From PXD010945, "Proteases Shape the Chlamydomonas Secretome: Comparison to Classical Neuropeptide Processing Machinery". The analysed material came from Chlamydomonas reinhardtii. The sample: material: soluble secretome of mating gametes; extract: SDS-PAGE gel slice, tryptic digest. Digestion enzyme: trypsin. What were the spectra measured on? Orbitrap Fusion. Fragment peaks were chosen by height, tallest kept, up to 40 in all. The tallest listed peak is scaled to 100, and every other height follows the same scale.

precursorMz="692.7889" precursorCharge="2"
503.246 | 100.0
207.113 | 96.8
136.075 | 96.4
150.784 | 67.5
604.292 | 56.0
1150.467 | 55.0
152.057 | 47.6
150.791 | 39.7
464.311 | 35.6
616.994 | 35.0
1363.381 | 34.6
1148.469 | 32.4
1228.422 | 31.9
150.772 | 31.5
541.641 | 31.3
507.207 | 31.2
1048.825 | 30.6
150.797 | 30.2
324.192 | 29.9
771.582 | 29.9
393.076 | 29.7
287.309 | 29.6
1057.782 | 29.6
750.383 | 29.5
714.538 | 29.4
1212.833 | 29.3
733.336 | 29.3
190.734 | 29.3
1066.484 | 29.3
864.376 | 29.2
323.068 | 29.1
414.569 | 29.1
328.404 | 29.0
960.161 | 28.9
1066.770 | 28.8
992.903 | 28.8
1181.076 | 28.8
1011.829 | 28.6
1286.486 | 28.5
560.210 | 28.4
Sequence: YAGDNMETPSGDK - high
Modifications: none | Calculated monoisotopic mass: 1383.5613 Da | Error: +1.4 ppm | Matched intensity: 30% | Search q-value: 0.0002 | From protein: 20 kDa chaperonin, chloroplastic (CHLRE_12g505850v5, A8IJY7) | Protein positions: 213-225 | Species: Chlamydomonas reinhardtii | Order not shown by the fragments: Y1-A2, G3-N5, P9-K13
Peaks accounted for: 503.25 = y5, 604.29 = y6 +T, 733.34 = y7 +E, 864.38 = y8 +M, 1150.47 = y11 +GDN, 207.11 = a2, 136.08 = immonium Y